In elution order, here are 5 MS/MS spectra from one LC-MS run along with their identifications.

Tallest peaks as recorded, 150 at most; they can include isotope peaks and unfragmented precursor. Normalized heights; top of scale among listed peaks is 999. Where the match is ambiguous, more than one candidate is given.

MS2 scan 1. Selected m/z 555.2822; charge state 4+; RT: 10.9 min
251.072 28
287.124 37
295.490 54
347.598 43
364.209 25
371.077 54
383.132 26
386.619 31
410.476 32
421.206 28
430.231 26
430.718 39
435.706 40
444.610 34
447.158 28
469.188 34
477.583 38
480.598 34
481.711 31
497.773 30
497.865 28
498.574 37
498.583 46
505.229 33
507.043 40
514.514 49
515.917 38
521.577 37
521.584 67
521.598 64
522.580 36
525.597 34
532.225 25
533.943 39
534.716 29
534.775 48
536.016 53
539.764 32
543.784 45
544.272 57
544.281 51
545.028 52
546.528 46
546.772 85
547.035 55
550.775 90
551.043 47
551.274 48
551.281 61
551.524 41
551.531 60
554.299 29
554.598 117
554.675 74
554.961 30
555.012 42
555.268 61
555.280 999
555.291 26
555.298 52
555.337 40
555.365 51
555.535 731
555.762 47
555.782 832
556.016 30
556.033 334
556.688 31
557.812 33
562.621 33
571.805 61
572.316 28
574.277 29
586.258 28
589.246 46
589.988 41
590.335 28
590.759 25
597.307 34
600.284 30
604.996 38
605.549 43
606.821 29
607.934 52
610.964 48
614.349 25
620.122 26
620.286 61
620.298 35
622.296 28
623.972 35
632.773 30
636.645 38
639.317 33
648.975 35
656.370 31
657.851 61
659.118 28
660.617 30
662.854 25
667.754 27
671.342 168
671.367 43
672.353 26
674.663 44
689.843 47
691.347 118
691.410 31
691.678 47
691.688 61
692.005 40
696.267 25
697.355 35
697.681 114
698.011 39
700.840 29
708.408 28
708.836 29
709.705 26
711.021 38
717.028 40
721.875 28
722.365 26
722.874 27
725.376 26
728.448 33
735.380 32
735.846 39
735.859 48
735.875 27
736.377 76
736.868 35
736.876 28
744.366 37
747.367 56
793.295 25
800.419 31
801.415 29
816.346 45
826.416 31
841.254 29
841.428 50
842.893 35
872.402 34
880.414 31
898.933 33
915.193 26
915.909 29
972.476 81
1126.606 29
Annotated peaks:
ion	m/z
y5	620.286
y13^3+	521.584
b6	656.370
b7^2+	364.209
b11^2+	606.821
b12^2+	671.342
b13^2+	735.859
b15^3+	562.621
b17^2+	972.476
b18^3+	691.347
y15-17^2+	915.909
b9-18^2+	497.773
b16-18^2+	898.933
precursor-18^4+	550.775
precursor^4+	555.280
b18^3+ iso1	691.678
Rank 1: ALSVREAREEAEEKSEEKQ, 90%
Cleavages seen: 9 of 18 | Protein: Ran-specific GTPase-activating protein (Ranbp1, P34022) | Species: Mus musculus | Precursor neutral mass: 2217.100 Da

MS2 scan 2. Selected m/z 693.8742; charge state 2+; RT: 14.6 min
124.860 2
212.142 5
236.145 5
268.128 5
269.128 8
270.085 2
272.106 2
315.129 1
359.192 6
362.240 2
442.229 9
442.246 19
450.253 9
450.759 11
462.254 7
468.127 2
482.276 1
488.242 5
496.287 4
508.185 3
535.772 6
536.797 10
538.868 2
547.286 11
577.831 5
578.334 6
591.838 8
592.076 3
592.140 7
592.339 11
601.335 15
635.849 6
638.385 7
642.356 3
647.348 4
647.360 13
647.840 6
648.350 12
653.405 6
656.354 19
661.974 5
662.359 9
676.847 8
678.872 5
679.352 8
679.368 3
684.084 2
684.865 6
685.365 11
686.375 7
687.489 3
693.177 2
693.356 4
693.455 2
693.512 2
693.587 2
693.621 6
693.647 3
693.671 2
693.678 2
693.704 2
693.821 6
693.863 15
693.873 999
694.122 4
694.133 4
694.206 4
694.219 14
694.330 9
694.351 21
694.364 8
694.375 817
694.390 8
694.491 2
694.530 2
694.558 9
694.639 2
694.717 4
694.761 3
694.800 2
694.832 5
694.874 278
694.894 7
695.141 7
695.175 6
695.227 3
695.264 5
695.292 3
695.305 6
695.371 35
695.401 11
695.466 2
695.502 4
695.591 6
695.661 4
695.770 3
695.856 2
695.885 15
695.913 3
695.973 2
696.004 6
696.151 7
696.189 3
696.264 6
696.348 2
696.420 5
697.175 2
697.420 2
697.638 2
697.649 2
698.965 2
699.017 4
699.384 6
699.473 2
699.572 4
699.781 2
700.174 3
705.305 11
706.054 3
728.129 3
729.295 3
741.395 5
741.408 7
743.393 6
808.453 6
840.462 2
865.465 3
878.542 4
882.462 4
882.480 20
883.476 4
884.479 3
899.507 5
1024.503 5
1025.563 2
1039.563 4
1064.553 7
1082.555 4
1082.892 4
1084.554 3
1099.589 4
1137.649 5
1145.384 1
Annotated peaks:
ion	m/z
y5	547.286
y8	899.507
y8^2+	450.253
y10	1099.589
b4	359.192
b5	488.242
b7	741.395
b8	840.462
b11^2+	591.838
b12^2+	656.354
y4-18	442.246
y8-17	882.480
y10-17	1082.555
b12-18^2+	647.348
b12-17^2+	647.840
precursor-18^2+	684.865
precursor-17^2+	685.365
precursor^2+	693.873
internal EPRV	482.276
y8-17 iso1	883.476
y8-17 iso2	884.479
Rank 1: SSLAEPRVSVREG, 98%
Cleavages seen: 7 of 12 | Protein: Fatty acid synthase (Fasn, P19096) | Species: Mus musculus | Precursor neutral mass: 1385.734 Da

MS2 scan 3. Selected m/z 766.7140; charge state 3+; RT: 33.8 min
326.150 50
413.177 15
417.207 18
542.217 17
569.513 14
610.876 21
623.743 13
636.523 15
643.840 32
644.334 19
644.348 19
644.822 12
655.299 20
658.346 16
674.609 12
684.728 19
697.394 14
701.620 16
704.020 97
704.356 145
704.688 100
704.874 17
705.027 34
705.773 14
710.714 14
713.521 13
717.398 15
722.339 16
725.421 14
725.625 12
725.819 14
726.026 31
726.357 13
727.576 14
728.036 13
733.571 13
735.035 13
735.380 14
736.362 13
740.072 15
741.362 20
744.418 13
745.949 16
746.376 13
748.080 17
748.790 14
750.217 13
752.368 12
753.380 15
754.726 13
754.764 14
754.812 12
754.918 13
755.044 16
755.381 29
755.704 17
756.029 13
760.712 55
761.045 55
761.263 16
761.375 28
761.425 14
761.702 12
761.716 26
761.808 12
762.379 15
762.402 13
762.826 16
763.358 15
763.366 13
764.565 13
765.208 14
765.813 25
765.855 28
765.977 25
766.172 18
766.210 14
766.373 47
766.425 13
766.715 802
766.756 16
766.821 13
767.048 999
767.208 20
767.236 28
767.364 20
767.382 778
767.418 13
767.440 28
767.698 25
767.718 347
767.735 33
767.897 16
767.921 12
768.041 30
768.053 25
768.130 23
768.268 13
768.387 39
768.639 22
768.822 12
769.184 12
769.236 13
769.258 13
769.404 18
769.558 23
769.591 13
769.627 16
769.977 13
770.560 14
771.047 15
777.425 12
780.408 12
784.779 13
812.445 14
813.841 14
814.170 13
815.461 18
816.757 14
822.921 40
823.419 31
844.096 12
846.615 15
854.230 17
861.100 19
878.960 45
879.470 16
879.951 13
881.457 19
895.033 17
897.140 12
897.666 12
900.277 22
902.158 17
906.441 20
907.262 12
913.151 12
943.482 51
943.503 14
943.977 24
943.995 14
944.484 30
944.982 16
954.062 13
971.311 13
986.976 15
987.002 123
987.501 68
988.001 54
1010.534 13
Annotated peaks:
ion	m/z
y10^2+	643.840
y14^2+	878.960
y15^2+	943.482
y16^2+	987.002
y17^3+	704.020
b3	326.150
b4	413.177
b5	542.217
b6	655.299
y7-17	815.461
y8-17	943.503
b13-17^2+	768.822
precursor-18^3+	760.712
precursor^3+	766.715
y17^3+ iso1	704.356
y17^3+ iso2	704.688
y17^3+ iso3	705.027
precursor-18^3+ iso1	761.045
precursor-18^3+ iso2	761.375
precursor-18^3+ iso3	761.716
precursor^3+ iso1	767.048
y14^2+ iso1	879.470
y15^2+ iso1	943.977
y15^2+ iso2	944.484
y15^2+ iso3	944.982
y16^2+ iso1	987.501
y16^2+ iso2	988.001
Rank 1: STHSELLEDYYQSGRMLLR, 90%
Cleavages seen: 6 of 18 | Protein: ATP-binding cassette sub-family D member 3 (Abcd3, P55096) | Species: Mus musculus | Precursor neutral mass: 2297.120 Da

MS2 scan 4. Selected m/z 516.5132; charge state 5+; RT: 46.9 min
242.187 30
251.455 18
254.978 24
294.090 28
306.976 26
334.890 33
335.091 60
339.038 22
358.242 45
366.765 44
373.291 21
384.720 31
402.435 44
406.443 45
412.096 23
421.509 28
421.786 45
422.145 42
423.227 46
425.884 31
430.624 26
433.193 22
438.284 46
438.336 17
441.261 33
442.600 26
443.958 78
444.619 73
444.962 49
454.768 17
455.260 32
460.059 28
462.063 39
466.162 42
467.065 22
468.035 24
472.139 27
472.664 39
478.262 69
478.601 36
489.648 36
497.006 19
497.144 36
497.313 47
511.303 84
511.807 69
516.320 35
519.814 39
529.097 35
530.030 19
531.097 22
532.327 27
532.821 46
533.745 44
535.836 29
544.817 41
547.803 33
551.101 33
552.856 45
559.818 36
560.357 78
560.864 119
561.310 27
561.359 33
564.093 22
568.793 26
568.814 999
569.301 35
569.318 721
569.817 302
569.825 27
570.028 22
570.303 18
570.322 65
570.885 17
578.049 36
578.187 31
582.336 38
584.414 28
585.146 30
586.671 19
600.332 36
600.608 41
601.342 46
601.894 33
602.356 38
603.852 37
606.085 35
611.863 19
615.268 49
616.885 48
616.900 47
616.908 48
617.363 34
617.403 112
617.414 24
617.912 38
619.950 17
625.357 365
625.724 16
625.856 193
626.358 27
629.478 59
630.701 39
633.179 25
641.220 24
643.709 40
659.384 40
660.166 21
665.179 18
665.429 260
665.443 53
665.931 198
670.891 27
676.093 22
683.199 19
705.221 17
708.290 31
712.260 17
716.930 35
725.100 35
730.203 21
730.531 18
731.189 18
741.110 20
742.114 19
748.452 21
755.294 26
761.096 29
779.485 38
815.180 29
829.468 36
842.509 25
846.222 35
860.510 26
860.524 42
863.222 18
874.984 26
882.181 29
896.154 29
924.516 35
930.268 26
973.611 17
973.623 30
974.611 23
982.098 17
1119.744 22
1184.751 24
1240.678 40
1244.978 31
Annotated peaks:
ion	m/z
y5	629.478
y9^2+	560.357
y10^2+	616.900
y11^2+	665.429
y11^3+	443.958
y13^2+	779.485
b7^2+	454.768
b8^2+	511.303
b9^2+	568.814
b10^2+	625.357
b14^2+	860.510
y2-18	242.187
b9-18^2+	559.818
internal RYVI	532.327
b8^2+ iso1	511.807
b9^2+ iso1	569.318
b9^2+ iso2	569.817
b10^2+ iso1	625.856
b10^2+ iso2	626.358
y11^2+ iso1	665.931
Rank 1: RGYRYVILDIPLLFETKKLLK, 90%
Cleavages seen: 8 of 20 | Protein: Dephospho-CoA kinase domain-containing protein (Dcakd, Q8BHC4) | Species: Mus musculus | Precursor neutral mass: 2577.530 Da

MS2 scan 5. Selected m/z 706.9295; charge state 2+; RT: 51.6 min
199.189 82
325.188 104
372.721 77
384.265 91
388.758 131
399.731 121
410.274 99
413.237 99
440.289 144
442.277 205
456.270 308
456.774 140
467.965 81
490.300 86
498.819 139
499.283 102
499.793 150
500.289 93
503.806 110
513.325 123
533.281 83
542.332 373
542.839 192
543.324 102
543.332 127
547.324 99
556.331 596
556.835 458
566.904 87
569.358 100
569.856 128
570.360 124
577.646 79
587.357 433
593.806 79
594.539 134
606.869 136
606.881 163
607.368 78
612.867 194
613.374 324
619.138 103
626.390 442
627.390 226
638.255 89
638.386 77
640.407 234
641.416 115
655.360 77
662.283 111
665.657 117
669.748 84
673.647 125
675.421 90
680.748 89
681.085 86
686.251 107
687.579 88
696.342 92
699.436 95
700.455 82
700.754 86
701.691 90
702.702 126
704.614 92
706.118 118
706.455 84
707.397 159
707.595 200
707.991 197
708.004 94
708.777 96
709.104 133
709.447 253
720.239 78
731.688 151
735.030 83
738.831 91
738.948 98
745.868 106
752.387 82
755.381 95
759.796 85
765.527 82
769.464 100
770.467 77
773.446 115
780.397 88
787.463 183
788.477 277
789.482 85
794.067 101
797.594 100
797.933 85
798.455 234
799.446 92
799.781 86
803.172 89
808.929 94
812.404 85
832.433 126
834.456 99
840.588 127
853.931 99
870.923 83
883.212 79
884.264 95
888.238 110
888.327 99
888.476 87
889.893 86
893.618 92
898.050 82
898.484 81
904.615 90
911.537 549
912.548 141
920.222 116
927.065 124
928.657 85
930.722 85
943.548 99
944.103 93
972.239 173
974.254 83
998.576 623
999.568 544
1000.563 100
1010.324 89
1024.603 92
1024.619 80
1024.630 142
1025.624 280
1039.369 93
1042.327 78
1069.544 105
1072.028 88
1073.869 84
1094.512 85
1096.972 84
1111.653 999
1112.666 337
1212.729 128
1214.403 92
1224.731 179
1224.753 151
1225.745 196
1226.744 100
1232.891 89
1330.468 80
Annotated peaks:
ion	m/z
y7	626.390
y8	773.446
y12	1212.729
y12^2+	606.869
b6	640.407
b7	787.463
b10	998.576
b10^2+	499.793
b11	1111.653
b11^2+	556.331
b12	1224.731
b12^2+	612.867
b7-18	769.464
b11-18^2+	547.324
internal PGGL	325.188
internal PKLT	440.289
internal KLTF	490.300
internal PKLTF	587.357
b11^2+ iso1	556.835
y12^2+ iso1	607.368
y7 iso1	627.390
b6 iso1	641.416
b7-18 iso1	770.467
b11 iso1	1112.666
b12 iso1	1225.745
b12 iso2	1226.744
Rank 1: SIPKLTFPGGLLIG, 90%
Cleavages seen: 6 of 13 | Protein: Electron transfer flavoprotein-ubiquinone oxidoreductase, mitochondrial (Etfdh, Q921G7) | Species: Mus musculus | Precursor neutral mass: 1411.844 Da

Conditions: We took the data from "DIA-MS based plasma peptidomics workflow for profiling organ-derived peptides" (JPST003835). The sample was sourced from Mus musculus. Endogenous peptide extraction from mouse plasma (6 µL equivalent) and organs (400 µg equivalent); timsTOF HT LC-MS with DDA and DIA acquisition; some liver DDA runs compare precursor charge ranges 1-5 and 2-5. The sample: material: liver; extract: endogenous peptide extract. The workflow contained no protease digestion step. Recorded on timsTOF HT.